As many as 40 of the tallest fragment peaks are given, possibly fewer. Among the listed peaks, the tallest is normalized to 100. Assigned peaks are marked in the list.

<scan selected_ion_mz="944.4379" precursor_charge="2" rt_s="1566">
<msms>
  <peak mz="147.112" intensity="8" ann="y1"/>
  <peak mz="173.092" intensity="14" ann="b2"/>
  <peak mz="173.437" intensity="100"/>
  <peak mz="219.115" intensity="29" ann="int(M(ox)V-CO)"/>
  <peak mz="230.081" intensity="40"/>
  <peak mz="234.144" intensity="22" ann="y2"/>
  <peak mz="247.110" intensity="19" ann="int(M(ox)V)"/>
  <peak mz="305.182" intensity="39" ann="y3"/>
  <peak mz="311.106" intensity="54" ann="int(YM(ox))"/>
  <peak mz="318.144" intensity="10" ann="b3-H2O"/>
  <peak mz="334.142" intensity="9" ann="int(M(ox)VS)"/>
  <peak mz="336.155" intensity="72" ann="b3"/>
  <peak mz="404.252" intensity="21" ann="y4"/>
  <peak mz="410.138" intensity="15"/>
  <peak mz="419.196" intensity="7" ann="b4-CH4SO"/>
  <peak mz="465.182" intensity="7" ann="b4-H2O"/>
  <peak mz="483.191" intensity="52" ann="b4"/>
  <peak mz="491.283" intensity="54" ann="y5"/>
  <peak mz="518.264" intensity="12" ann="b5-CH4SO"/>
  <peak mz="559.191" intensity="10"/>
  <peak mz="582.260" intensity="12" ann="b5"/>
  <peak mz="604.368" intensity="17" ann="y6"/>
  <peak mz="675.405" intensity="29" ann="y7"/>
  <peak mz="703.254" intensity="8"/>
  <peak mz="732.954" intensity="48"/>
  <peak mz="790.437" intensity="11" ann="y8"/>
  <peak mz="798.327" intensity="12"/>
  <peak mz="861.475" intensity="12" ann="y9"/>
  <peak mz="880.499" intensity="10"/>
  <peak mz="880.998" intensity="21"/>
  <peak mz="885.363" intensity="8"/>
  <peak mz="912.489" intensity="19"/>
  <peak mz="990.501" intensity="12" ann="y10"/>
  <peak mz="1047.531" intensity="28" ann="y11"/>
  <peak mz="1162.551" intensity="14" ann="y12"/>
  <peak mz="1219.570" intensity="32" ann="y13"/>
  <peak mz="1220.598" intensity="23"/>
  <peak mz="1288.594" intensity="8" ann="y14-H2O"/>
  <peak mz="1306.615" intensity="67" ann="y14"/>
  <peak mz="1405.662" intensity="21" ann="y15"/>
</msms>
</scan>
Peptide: TAYM(ox)VSGN(deam)GEADALSVASK (0.99)
Calculated mass: 1886.8568 Da | Precursor error: +2.4 ppm | Matched intensity: 69% | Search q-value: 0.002 | From protein: Cell wall protein cwp22 (cwp22, Q183E7) | Organism: Clostridioides difficile | Measured neutral mass: 1886.861 Da | Order not shown by the fragments: T1-A2

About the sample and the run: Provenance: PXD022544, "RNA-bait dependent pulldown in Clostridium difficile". Derived from Clostridioides difficile 630. RNA-binding proteins of Clostridium difficile strain 630 were captured from cell lysate with biotinylated bait RNAs on streptavidin beads and identified by mass spectrometry. Sample details: strain: 630; material: cell lysate; extract: RNA-bait pull-down eluate (streptavidin beads). Proteolysis was carried out with trypsin. Instrument = Orbitrap Fusion; fragmentation = HCD.